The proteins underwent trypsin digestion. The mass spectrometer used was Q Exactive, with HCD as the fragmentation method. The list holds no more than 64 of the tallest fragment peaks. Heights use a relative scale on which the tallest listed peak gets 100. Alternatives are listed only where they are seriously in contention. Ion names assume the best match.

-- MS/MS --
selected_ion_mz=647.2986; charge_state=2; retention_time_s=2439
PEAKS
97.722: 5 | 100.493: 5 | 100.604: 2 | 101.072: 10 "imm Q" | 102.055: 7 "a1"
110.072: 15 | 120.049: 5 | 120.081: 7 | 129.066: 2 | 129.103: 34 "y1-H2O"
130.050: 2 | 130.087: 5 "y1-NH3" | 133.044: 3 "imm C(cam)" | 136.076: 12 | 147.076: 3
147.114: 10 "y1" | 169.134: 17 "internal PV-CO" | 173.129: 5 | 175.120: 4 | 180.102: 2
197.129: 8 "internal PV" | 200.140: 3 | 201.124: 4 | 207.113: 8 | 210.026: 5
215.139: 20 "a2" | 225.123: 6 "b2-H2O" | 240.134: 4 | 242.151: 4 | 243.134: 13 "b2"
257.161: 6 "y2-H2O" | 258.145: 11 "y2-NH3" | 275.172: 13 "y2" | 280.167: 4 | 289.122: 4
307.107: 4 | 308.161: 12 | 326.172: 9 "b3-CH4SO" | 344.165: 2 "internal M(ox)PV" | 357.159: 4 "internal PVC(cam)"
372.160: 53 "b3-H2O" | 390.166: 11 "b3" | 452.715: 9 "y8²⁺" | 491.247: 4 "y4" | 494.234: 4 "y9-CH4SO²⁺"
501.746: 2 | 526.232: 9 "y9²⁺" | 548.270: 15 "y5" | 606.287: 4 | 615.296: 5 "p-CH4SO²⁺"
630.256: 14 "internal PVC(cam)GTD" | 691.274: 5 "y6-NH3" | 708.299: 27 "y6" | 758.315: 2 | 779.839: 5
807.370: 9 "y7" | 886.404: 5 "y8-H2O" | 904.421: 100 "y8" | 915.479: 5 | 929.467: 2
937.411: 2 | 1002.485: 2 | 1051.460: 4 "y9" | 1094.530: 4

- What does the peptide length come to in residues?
  Residues: 11.

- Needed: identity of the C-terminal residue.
  Residue: lysine (K).

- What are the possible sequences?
  #1 ELM(ox)PVC(cam)GTDQK 99%

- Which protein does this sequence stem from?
  Kazal-like domain-containing protein (NEMVEDRAFT_v1g113651, A7SCV8), residues 16 to 26.

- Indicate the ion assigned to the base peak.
  For m/z 904.421, the assignment is y8: the last 8 residues (PVCGTDQK), charge 1+.

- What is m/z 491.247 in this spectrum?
  mz=491.247; ion=y4; description=the last 4 residues (TDQK), charge 1+

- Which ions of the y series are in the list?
  y1, y2, y4, y5, y6, y7, y8 and y9.